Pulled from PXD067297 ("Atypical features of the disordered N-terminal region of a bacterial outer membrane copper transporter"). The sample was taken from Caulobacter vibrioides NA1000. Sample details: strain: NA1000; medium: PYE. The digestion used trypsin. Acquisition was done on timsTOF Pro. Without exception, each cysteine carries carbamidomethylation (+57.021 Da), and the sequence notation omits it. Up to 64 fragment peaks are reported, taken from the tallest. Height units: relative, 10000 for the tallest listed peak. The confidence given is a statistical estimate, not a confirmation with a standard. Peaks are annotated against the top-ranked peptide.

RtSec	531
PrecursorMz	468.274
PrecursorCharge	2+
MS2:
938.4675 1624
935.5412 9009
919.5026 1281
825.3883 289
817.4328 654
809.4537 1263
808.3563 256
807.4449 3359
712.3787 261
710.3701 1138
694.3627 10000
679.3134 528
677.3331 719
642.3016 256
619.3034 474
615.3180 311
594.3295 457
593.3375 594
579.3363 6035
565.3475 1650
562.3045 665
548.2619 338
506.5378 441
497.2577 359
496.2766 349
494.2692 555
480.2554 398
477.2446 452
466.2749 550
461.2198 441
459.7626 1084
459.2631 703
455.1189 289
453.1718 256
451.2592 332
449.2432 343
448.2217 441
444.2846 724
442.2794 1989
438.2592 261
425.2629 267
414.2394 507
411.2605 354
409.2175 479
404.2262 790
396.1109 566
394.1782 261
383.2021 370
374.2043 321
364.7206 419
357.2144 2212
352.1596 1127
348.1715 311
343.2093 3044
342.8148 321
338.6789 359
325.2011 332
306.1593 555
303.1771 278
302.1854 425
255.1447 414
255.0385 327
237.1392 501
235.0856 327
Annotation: 338.6789 is y6-H2O²⁺, 343.2093 is y3, 352.1596 is int(DHV), 357.2144 is b3, 404.2262 is y7²⁺, 442.2794 is y4, 459.2631 is p-H2O²⁺, 459.7626 is p-NH3²⁺, 466.2749 is a4, 477.2446 is b4-NH3, 494.2692 is b4, 562.3045 is y5-NH3, 565.3475 is a5, 579.3363 is y5, 593.3375 is b5, 677.3331 is y6-NH3, 694.3627 is y6, 807.4449 is y7, 935.5412 is p
Peptide: KIDHVPAR, 99%
Elemental formula: C41H70N14O11
Explained intensity: 68%
Backbone bonds with an ion: 5 of 7
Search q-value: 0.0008
Specificity: one end was not made by the enzyme
Order not fixed by the main ion series: P6-R8